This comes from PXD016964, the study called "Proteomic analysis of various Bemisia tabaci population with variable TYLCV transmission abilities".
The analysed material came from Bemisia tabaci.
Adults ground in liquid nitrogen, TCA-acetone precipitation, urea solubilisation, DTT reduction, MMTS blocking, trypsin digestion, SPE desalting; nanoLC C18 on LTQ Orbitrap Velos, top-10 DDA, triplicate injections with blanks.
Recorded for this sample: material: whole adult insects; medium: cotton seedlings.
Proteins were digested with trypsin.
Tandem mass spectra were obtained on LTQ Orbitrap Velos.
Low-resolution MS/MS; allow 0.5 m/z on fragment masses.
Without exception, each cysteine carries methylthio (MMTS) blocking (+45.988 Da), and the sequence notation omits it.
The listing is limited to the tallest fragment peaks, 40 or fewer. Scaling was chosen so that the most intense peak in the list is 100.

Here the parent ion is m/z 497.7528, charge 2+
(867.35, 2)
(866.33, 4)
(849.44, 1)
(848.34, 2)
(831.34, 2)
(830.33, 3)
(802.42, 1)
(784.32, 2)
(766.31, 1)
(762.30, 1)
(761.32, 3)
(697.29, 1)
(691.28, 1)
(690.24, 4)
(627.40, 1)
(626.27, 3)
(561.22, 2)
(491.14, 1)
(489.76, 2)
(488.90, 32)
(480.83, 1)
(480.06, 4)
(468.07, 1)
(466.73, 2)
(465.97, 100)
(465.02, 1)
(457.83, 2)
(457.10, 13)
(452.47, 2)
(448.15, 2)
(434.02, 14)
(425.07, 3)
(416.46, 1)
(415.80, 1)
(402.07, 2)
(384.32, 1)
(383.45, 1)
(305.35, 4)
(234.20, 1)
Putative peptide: KRM[+15.9949]EEASK (0.99)
Chemical formula: C39H71N13O15S
Monoisotopic mass: 993.4913 Da
Explained intensity: 28%
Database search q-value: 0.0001
Taxon: Bemisia tabaci
Precursor neutral mass: 993.491 Da
Fragment annotation:
* 434.02 = y7(2+) or y4
* 488.90 = p-H2O(2+)
* 690.24 = b5
* 691.28 = b5 iso1
* 761.32 = b6
* 762.30 = b6 iso1
* 830.33 = b7-H2O
* 866.33 = y7
* 867.35 = y7 iso1